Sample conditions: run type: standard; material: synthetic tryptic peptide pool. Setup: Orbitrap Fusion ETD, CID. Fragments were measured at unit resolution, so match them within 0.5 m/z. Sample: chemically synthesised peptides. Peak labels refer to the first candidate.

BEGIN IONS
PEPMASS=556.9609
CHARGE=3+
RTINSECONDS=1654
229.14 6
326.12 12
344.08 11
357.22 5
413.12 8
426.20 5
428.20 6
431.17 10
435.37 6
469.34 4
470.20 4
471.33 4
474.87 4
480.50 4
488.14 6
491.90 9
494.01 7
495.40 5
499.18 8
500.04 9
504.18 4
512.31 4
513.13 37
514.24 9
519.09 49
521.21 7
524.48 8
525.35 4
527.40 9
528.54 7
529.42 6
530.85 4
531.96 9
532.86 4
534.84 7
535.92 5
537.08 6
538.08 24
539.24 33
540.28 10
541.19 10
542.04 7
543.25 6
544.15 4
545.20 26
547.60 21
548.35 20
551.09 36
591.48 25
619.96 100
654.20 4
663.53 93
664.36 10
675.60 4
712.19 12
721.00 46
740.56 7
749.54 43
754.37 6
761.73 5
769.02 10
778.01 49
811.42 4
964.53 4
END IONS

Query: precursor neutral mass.
1667.861 Da, obtained as 3 × (m/z − 1.00728).

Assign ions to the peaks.
229.14	b4
326.12	b5-H2O
344.08	b5
357.22	y3
413.12	b6-H2O
428.20	y4
431.17	b6
470.20	b7-H2O
488.14	b7
491.90	y9²⁺
500.04	y16³⁺
519.09	y17³⁺
527.40	y5
538.08	y18³⁺
541.19	b8-H2O
551.09	p-H2O³⁺
591.48	y12²⁺
619.96	y13²⁺
663.53	y14²⁺
721.00	y15²⁺
749.54	y16²⁺
769.02	y17-H2O²⁺
778.01	y17²⁺

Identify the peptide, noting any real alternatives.
GGGGDSGAGALERGVAPIK
How sure: near certain, 99%
Other possibilities: none found

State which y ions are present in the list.
y3, y4, y5, y9, y12, y13, y14, y15, y16, y17 and y18.